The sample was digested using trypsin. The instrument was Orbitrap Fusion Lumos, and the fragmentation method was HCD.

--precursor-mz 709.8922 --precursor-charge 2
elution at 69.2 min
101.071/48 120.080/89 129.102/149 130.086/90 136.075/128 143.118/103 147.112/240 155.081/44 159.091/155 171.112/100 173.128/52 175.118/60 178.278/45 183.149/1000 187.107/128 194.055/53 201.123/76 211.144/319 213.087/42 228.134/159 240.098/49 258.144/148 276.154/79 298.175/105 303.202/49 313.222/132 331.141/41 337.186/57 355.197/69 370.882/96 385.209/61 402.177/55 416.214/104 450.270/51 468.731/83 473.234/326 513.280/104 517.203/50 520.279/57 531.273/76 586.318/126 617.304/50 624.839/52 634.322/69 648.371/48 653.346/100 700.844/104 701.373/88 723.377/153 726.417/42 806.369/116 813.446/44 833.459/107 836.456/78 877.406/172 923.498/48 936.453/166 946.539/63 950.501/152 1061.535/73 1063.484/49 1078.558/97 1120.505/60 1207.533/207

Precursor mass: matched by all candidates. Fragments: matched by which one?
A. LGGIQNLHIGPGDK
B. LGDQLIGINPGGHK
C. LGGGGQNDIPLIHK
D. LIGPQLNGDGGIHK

Candidate A. b and y ion matches: 14 for A, 4 for B, 5 for C and 2 for D.

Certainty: high, 99%
Marked peaks: Imm-Q = 101.071, y1-H2O = 129.102, y1-NH3 = 130.086, a2 = 143.118, y1 = 147.112, b2 = 171.112, b3 = 228.134, y4 = 416.214, y5 = 473.234, y10-NH3++ = 531.273, y6 = 586.318, y12++ = 624.839, y13++ = 653.346, precursor-NH3++ = 701.373, y7 = 723.377, b8 = 833.459, y8 = 836.456, b9 = 946.539, y9 = 950.501, y10-NH3 = 1061.535, y10 = 1078.558